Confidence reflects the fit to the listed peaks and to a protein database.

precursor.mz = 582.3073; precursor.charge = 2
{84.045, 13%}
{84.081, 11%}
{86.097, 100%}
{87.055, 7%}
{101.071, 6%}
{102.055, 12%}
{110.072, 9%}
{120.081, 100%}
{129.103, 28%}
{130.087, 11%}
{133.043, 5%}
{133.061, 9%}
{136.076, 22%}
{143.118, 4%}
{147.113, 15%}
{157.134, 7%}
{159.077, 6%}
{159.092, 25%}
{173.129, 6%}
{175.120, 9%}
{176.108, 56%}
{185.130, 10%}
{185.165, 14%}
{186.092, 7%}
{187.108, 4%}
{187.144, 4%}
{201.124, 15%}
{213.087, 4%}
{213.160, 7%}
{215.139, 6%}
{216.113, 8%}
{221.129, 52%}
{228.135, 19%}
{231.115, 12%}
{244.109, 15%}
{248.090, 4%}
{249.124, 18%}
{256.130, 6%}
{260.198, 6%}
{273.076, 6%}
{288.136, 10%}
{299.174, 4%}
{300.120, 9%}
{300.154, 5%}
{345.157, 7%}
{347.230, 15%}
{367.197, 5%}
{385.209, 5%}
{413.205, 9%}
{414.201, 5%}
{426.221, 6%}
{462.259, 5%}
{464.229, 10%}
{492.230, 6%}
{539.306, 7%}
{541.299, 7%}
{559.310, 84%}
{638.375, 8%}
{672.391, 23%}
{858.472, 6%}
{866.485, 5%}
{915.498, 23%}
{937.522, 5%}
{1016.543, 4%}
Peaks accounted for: y1 (147.11), y2 (260.20), y3 (347.23), y4 (462.26), y5 (559.31), y6 (672.39), y7 (858.47), y8 (915.50), y9 (1016.54), b2 (249.12), b4 (492.23), y1-H2O (129.10), y1-NH3 (130.09), y5-H2O (541.30), b2-H2O (231.12), b3-H2O (288.14), a2 (221.13), a4 (464.23), TG internal (159.08), SL-CO internal (173.13), SL internal (201.12), PD internal (213.09), GW-CO internal (216.11), GW internal (244.11), PDS internal (300.12), TGW internal (345.16), IPDS internal (413.21), immonium K-NH3 (84.08), immonium L/I (86.10), immonium F (120.08), immonium W (159.09)
Top candidate: FTGWIPDSLK
Confidence: 99%
Also possible: n/a
Modifications: none
Intensity explained: 68%
Cleavages seen: 9 of 9
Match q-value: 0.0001
Measured neutral mass: 1162.600 Da
Residues the ladder does not order: none

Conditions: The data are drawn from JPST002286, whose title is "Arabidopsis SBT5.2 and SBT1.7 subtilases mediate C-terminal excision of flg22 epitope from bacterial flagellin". Apoplastic fluid or o-chlorophenol-extracted culture medium proteins (or gel pieces) reduced with TCEP, alkylated, Lys-C/trypsin digested, C18 desalted; flagellin digests extracted without trypsin. Nano-LC C18, Q Exactive DDA, HCD top10. Conditions of this sample: organism: Arabidopsis thaliana; strain: Columbia; material: submerged culture medium; genotype: wild type; medium: B5 liquid medium with 1% sucrose; extract: Lys-C/trypsin digest. Protease for the digest: trypsin. Fragmentation by HCD; spectra measured on Q Exactive.